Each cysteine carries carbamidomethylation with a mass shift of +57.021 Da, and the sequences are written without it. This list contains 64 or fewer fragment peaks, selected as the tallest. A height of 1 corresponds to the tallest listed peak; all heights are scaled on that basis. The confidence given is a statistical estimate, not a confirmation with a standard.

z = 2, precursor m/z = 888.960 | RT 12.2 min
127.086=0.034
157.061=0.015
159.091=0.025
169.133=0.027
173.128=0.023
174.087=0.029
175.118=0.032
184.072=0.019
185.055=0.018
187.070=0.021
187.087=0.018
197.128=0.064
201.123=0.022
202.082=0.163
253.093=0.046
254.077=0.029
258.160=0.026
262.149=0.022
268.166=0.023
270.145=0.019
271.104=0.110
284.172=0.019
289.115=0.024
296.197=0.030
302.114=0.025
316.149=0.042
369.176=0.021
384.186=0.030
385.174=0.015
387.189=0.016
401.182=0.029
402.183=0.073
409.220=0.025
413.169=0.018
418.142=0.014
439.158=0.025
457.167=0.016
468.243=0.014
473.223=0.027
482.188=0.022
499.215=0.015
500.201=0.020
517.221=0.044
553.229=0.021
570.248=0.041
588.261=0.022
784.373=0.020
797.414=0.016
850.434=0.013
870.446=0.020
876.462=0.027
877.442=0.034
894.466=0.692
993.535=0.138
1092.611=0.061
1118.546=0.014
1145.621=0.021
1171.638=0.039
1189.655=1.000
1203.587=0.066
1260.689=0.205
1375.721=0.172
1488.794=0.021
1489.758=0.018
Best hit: NSSLDAPVVPSTTVFSR
Reliability: almost certain
Mods: none; Share of listed intensity explained: 83%; Observed mass: 1775.905 Da; Order not shown by the fragments: N1-S2, S11-V14
Assignments:
- internal PV-CO, 169.133
- internal SL-CO, 173.128
- a2, 174.087
- y1, 175.118
- b2-H2O, 184.072
- b2-NH3, 185.055
- internal DA, 187.070
- internal PV, 197.128
- internal SL, 201.123
- b2, 202.082
- y2, 262.149
- internal APV, 268.166
- b3-H2O, 271.104
- b3, 289.115
- internal PVV, 296.197
- internal SLD, 316.149
- b4-H2O, 384.186
- b4-NH3, 385.174
- internal SLDA, 387.189
- y3, 409.220
- b5-H2O, 499.215
- b5-NH3, 500.201
- b5, 517.221
- b6-H2O, 570.248
- b6, 588.261
- b8, 784.373
- y7, 797.414
- y8-H2O, 876.462
- y8-NH3, 877.442
- y8, 894.466
- y9, 993.535
- y10, 1092.611
- y11-H2O, 1171.638
- y11, 1189.655
- y12, 1260.689
- y13, 1375.721
- y14, 1488.794

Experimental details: The sample: material: cells. Protease for the digest: trypsin. Spectra from Orbitrap Fusion Lumos.